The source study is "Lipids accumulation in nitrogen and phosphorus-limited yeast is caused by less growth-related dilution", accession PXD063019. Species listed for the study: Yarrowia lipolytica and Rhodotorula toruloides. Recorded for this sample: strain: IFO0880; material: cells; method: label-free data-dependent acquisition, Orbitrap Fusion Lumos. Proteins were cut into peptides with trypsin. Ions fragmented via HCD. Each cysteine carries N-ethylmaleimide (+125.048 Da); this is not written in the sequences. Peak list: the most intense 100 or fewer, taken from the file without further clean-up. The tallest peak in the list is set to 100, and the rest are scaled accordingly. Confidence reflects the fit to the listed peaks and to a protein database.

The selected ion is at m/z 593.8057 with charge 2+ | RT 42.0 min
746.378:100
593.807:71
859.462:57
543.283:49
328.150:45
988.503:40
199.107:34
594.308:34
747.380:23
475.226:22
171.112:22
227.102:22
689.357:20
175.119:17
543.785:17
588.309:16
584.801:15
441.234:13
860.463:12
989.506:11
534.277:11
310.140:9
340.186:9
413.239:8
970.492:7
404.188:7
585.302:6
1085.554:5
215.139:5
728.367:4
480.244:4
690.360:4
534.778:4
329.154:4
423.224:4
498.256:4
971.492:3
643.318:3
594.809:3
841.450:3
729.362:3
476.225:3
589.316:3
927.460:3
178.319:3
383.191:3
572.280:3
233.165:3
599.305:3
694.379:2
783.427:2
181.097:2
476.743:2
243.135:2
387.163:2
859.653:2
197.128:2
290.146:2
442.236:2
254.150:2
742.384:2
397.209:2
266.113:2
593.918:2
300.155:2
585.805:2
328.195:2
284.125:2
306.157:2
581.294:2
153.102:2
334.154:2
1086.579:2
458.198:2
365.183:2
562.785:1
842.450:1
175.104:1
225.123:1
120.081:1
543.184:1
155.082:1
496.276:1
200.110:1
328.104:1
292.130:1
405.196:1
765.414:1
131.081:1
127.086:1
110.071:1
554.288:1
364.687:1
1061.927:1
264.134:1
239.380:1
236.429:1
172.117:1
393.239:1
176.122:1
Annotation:
175.119	y1
290.146	y2
404.188	y3
475.226	y4
588.309	y5
689.357	y6
746.378	y7
859.462	y8
988.503	y9
1085.554	y10
543.283	y10(2+)
199.107	b2
328.150	b3
441.234	b4
498.256	b5
599.305	b6
783.427	b8
387.163	y3-NH3
458.198	y4-NH3
728.367	y7-H2O
364.687	y7-H2O(2+)
365.183	y7-NH3(2+)
841.450	y8-H2O
970.492	y9-H2O
534.277	y10-H2O(2+)
181.097	b2-H2O
310.140	b3-H2O
423.224	b4-H2O
480.244	b5-H2O
581.294	b6-H2O
694.379	b7-H2O
765.414	b8-H2O
171.112	a2
300.155	a3
413.239	a4
584.801	precursor-H2O(2+)
593.807	precursor(2+)
197.128	int. TL-H2O
215.139	int. TL
225.123	int. EL-H2O
227.102	int. PE
243.135	int. EL
340.186	int. PEL
397.209	int. PELG
172.117	a2 M+1
176.122	y1 M+1
200.110	b2 M+1
329.154	b3 M+1
442.236	b4 M+1
476.225	y4 M+1
534.778	y10-H2O(2+) M+1
543.785	y10(2+) M+1
585.302	precursor-H2O(2+) M+1
585.805	precursor-H2O(2+) M+2
589.316	y5 M+1
594.308	precursor(2+) M+1
594.809	precursor(2+) M+2
690.360	y6 M+1
747.380	y7 M+1
842.450	y8-H2O M+1
860.463	y8 M+1
971.492	y9-H2O M+1
989.506	y9 M+1
Proposed peptide: TPELGTLANDR [99%]
Calculated monoisotopic mass: 1185.5990 Da
Error: -1.8 ppm
Cleavages seen: 10 of 10
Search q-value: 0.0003
Precursor neutral mass: 1185.597 Da
Order taken from the database: none